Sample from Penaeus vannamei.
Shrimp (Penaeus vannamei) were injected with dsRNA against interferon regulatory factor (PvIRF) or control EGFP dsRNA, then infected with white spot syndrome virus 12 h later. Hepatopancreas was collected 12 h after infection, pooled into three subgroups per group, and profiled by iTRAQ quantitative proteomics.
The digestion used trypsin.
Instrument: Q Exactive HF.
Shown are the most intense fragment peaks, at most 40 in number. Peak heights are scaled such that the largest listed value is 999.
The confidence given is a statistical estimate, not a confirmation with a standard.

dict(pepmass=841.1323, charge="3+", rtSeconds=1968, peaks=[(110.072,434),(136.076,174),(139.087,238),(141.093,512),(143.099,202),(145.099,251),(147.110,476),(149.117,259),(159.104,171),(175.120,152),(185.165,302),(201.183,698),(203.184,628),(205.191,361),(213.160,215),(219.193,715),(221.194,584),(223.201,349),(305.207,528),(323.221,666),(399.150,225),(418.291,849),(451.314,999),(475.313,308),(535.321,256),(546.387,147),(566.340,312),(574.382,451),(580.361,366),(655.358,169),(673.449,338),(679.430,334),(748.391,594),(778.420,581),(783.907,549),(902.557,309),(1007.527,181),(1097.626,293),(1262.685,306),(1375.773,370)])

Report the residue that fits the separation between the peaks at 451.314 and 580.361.
The gap amounts to 129.047; the matching residue is glutamate (E) at residue mass 129.043.

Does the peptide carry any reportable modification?
The answer is yes: an iTRAQ 8-plex tag on the N-terminus and an iTRAQ 8-plex tag on K17.

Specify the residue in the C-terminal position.
Lysine, i.e. K.

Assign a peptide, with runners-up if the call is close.
[iTRAQ8plex]-IVEVSQHPDADALYVEK[iTRAQ8plex], 99%

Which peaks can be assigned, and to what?
451.31 [y1] | 418.29 [b1] | 748.39 [b11++] | 783.91 [b12++] | 110.07 [imm(H)] | 580.36 [y2] | 679.43 [y3] | 1097.63 [b7] | 399.15 [PDAD internal] | 136.08 [imm(Y)] | 655.36 [b9++]

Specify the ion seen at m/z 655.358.
Identity of m/z 655.358: b9++ - the first 9 residues (IVEVSQHPD), charge 2+.

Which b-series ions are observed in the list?
b1, b7, b9, b11 and b12.